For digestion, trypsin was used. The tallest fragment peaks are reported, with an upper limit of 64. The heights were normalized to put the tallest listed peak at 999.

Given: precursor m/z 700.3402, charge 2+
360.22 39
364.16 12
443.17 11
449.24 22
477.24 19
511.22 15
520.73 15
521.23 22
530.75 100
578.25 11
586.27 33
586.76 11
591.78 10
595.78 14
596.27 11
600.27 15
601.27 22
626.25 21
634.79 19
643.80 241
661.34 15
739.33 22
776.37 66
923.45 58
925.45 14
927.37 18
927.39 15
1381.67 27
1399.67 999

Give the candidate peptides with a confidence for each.
- IPEHFDSVDAAAK (firm, 99%)

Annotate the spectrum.
360.22: y4; 364.16: internal PEH; 477.24: b4; 520.73: b9++; 530.75: y10++; 586.27: y11-H2O++; 586.76: y11-NH3++; 591.78: b11++; 634.79: y12-H2O++; 643.80: y12++; 661.34: y7; 739.33: b6; 776.37: y8; 923.45: y9; 925.45: b8; 1399.67: p